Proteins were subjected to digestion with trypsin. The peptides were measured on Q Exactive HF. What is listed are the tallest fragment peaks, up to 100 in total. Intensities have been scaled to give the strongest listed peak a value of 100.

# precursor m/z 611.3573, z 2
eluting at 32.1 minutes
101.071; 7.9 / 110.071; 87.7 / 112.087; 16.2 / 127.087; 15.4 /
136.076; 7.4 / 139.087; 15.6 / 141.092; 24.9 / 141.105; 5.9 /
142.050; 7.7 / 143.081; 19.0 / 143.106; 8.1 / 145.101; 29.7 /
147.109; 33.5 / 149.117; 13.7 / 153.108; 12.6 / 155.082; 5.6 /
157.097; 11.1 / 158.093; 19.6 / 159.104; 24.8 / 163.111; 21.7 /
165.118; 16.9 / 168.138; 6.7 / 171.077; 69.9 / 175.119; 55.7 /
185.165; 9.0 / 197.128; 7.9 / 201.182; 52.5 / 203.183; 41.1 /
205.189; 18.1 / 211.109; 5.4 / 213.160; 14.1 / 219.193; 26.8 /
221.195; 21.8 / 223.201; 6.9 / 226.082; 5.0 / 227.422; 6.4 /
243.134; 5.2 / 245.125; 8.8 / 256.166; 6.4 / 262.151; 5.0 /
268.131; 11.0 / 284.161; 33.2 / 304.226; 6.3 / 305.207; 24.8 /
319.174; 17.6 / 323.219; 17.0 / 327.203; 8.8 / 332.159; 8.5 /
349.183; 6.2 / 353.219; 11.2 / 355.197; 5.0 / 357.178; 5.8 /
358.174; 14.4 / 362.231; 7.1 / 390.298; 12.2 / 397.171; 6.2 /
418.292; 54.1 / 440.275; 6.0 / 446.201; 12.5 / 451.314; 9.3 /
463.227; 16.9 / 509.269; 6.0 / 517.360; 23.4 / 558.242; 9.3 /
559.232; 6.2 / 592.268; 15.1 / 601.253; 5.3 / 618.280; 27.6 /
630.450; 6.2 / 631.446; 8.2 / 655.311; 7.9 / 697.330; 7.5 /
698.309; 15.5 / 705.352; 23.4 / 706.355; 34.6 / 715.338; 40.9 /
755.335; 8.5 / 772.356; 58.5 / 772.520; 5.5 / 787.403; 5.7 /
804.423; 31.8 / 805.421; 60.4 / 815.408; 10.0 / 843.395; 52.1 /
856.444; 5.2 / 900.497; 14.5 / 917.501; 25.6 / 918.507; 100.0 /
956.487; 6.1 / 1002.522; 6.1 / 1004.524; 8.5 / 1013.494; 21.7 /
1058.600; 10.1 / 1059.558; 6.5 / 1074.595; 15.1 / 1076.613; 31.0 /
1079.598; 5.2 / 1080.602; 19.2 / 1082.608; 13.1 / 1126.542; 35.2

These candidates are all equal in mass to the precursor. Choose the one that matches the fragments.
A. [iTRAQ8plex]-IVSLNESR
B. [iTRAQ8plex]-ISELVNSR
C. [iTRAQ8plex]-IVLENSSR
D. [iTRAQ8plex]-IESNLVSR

Candidate C, [iTRAQ8plex]-IVLENSSR. Ion matches (b and y): 6 for A, 4 for B, 10 for C and 4 for D.

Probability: 0.99
Fragment annotation: 112.087 immonium R-NH3, 158.093 y1-NH3, 175.119 y1, 245.125 y2-NH3, 262.151 y2, 332.159 y3-NH3, 349.183 y3, 390.298 a1, 418.292 b1, 446.201 y4-NH3, 463.227 y4, 517.360 b2, 592.268 y5, 630.450 b3, 705.352 y6, 804.423 y7